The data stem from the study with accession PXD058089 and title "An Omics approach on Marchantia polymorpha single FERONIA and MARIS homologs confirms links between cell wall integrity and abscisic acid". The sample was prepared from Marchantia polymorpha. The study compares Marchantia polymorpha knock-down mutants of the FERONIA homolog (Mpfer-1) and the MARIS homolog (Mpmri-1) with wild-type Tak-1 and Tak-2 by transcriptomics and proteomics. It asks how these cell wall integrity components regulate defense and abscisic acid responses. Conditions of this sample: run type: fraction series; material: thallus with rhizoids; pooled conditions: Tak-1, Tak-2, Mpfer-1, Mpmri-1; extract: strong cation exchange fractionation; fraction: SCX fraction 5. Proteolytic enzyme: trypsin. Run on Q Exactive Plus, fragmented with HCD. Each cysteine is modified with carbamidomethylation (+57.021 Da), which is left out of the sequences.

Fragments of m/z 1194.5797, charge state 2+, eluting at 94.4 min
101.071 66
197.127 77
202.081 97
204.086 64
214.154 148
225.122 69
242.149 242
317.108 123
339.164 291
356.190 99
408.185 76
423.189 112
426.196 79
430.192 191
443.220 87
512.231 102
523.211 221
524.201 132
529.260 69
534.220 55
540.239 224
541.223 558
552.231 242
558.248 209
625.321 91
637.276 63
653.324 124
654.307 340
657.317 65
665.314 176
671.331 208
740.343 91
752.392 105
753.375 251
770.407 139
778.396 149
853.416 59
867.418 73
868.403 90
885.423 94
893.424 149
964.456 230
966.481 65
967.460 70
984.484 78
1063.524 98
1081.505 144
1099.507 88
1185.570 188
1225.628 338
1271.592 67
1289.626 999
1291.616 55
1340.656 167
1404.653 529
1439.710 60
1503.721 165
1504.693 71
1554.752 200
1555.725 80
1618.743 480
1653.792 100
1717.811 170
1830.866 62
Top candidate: QLNSDLVDVDPEVADIIEM[Oxidation]EK
Posterior probability: 99%
Modifications: oxidation on M19; Molecular formula: C101H166N24O40S; Bond coverage: 16 of 20; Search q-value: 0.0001; Protein: Serine hydroxymethyltransferase (AXG93_3384s1220, A0A176WEH5); Observed mass: 2387.145 Da
Peak labels:
1289.626 y11
541.223 b5-NH3
1404.653 y12
1618.743 y14
654.307 b6-NH3
1225.628 y11-CH4SO
339.164 b3-NH3
753.375 b7-NH3
242.149 b2
552.231 y4
964.456 y8
540.239 b5-H2O
558.248 b5
671.331 b6
1554.752 y14-CH4SO
430.192 LNSD internal
1185.570 precursor-H2O^2+
665.314 y5
1717.811 y15
1340.656 y12-CH4SO
1503.721 y13
893.424 y7
778.396 y6
214.154 a2
1081.505 b10-H2O
770.407 b7
653.324 b6-H2O
317.108 NSD internal
423.189 y3
752.392 b7-H2O
512.231 PEVAD internal
356.190 b3
1063.524 y9
202.081 NS internal
885.423 b8
868.403 b8-NH3
443.220 b4
426.196 b4-NH3
984.484 b9
867.418 b8-H2O
967.460 b9-NH3
225.122 b2-NH3
101.071 a1
966.481 b9-H2O
1439.710 y13-CH4SO
534.220 y4-H2O